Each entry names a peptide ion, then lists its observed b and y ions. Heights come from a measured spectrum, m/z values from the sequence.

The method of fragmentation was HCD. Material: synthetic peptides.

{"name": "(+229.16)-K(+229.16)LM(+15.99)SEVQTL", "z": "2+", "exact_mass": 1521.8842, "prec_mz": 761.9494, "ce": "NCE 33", "mz_values": [132.102, 233.150, 361.208, 467.793, 532.315, 581.849, 587.428, 645.878, 696.402, 700.512, 847.548, 934.580, 1063.622, 1162.691, 1290.749], "intensity_values": [9, 17, 8, 3, 50, 50, 9, 100, 38, 4, 2, 1, 8, 10, 3], "annotation": ["y(1)+", "y(2)+", "y(3)+", "b(4)++", "b(5)++", "b(6)++", "b(1)+", "b(7)++", "b(8)++", "b(2)+", "b(3)+", "b(4)+", "b(5)+", "b(6)+", "b(7)+"]}

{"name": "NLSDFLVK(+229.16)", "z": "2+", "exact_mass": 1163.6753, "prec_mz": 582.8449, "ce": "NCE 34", "mz_values": [228.134, 315.166, 376.276, 430.193, 475.344, 577.262, 588.428, 690.346, 735.497, 850.524, 937.556], "intensity_values": [43, 7, 86, 8, 100, 7, 61, 3, 36, 30, 68], "annotation": ["b(2)+", "b(3)+", "y(1)+", "b(4)+", "y(2)+", "b(5)+", "y(3)+", "b(6)+", "y(4)+", "y(5)+", "y(6)+"]}

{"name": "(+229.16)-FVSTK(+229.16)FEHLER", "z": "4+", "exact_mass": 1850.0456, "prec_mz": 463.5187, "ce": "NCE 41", "mz_values": [175.119, 277.656, 304.162, 377.239, 417.246, 476.307, 478.943, 511.326, 554.305, 563.339, 584.860, 594.340, 644.864, 649.381, 664.387, 683.347, 688.380, 737.914, 830.416], "intensity_values": [89, 30, 38, 98, 80, 54, 2, 100, 62, 28, 20, 7, 3, 20, 12, 19, 12, 4, 13], "annotation": ["y(1)+", "y(4)++", "y(2)+", "b(1)+", "y(3)+", "b(2)+", "b(8)+++", "b(5)++", "y(4)+", "b(3)+", "b(6)++", "y(7)++", "y(8)++", "b(7)++", "b(4)+", "y(5)+", "y(9)++", "y(10)++", "y(6)+"]}

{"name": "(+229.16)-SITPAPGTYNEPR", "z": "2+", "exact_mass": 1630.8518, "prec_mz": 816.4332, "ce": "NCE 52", "mz_values": [175.119, 272.172, 317.202, 430.286, 531.334, 628.387, 678.321, 699.424, 933.442, 1101.532], "intensity_values": [52, 68, 100, 27, 23, 1, 1, 6, 1, 1], "annotation": ["y(1)+", "y(2)+", "b(1)+", "b(2)+", "b(3)+", "b(4)+", "y(5)+", "b(5)+", "y(8)+", "y(10)+"]}

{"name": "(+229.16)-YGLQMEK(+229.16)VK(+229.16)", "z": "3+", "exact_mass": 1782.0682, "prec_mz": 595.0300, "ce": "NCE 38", "mz_values": [376.276, 393.234, 416.805, 450.255, 475.344, 546.846, 563.339, 610.875, 654.873, 691.398, 695.928, 704.407], "intensity_values": [100, 43, 43, 14, 29, 14, 29, 29, 29, 29, 57, 29], "annotation": ["y(1)+", "b(1)+", "y(3)++", "b(2)+", "y(2)+", "y(5)++", "b(3)+", "y(6)++", "b(7)++", "b(4)+", "y(8)++", "b(8)++"]}